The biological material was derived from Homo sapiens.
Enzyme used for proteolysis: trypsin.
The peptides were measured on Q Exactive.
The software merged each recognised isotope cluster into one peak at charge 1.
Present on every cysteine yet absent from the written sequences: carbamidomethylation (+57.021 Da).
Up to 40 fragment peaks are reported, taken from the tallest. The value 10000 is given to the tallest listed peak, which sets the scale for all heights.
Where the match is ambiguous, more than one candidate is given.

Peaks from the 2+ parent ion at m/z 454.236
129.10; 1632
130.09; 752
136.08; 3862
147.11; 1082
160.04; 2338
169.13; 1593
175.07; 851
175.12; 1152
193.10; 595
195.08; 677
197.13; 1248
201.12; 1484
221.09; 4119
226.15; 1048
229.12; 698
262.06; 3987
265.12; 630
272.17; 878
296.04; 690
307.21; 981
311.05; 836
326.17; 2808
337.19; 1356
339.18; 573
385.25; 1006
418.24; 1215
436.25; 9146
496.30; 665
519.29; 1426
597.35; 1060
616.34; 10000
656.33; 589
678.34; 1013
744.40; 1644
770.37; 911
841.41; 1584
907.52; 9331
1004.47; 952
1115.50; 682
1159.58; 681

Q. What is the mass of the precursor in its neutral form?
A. 906.457 Da, calculated as (m/z − 1.00728) × 2.

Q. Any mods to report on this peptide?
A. No, there is none to report.

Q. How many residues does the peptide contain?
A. Its length is 9 residues.

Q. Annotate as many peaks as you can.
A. [(175.12, "y1 +R"), (519.29, "y5"), (616.34, "y6 +P"), (744.40, "y8 +GA"), (221.09, "b2 +YG"), (193.10, "a2"), (136.08, "immonium Y")]

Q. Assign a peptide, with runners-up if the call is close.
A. YGAPGSSLR (very strong)

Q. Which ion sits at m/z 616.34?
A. Ion y6 is the peak at m/z 616.34: the last 6 residues (PGSSLR), charge 1+.

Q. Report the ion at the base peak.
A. For m/z 616.34, the assignment is y6: the last 6 residues (PGSSLR), charge 1+.